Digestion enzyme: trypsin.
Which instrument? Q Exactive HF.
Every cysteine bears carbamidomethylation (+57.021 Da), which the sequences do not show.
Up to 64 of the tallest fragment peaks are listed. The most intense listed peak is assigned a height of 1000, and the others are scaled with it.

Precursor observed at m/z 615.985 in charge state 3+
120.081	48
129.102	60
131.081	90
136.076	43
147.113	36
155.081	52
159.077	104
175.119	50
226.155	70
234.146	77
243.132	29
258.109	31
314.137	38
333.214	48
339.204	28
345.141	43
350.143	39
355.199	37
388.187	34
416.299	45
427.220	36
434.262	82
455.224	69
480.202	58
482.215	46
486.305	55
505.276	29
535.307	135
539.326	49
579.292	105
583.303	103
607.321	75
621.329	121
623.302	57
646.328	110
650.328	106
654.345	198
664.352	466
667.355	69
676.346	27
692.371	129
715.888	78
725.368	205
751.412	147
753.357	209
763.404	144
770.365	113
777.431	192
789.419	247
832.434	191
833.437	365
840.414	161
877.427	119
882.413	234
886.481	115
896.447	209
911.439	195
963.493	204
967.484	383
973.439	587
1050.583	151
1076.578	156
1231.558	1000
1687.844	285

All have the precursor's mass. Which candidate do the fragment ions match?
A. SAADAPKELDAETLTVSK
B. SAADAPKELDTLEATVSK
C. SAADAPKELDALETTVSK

Chosen: C (SAADAPKELDALETTVSK). How many b and y ions does each candidate match? 14 for A, 13 for B and 16 for C.

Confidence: almost certain
Ion assignments:
129.102	y1-H2O
131.081	a2
147.113	y1
159.077	b2
234.146	y2
258.109	AAD internal
333.214	y3
345.141	b4
355.199	PKE internal
434.262	y4
535.307	y5
646.328	y6-H2O
654.345	PKELDA internal
664.352	y6
667.355	y12(2+)
715.888	y13(2+)
751.412	y14(2+)
770.365	b8
777.431	y7
963.493	y9
1076.578	y10
1687.844	y16